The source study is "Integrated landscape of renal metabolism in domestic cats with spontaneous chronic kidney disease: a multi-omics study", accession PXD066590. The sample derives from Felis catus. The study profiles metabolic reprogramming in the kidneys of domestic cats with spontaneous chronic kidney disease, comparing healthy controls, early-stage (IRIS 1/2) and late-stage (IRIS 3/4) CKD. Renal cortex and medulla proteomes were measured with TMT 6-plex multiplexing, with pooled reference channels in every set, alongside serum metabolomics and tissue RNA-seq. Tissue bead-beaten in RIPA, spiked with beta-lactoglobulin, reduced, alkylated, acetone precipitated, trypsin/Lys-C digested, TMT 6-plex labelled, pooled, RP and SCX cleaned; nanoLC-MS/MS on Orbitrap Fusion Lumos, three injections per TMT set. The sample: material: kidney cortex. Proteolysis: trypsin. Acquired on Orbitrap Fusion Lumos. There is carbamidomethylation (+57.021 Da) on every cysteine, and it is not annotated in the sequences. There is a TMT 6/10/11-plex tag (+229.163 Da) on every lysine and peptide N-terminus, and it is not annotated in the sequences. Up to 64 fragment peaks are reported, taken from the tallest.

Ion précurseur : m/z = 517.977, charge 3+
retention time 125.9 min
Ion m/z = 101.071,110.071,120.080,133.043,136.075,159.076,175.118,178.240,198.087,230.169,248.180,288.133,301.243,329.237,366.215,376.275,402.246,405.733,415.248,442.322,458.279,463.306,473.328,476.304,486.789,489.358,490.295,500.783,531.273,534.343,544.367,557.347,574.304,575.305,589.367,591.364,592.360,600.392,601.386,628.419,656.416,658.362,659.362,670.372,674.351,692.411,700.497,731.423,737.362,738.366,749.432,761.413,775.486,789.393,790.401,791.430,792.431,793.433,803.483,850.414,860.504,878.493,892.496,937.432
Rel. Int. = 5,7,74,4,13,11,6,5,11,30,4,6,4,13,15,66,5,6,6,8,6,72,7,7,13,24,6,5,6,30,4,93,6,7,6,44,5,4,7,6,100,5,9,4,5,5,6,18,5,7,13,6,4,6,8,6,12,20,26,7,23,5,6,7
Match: VLDVFGTGASK, 0.99
PTMs: only the fixed ones
Monoisotopic mass: 1550.9074 Da
Share of listed intensity explained: 68%
Backbone bonds with an ion: 10 of 10
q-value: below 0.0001
Protein: Transmembrane protein 135 (ANO1, A0ABI7Y8D8)
Location: 590-600
Precursor neutral mass: 1550.909 Da
Residues whose order the peaks leave open: none
Interpreted peaks: 376.275 = y1, 463.306 = y2, 534.343 = y3, 591.364 = y4, 692.411 = y5, 749.432 = y6, 329.237 = b1, 442.322 = b2, 557.347 = b3, 656.416 = b4, 803.483 = b5, 860.504 = b6, 731.423 = y6-H2O, 366.215 = y6-H2O++, 878.493 = y7-H2O, 301.243 = a1, 628.419 = a4, 775.486 = a5, 159.076 = int(GT), 120.080 = imm F, 230.169 = intact tag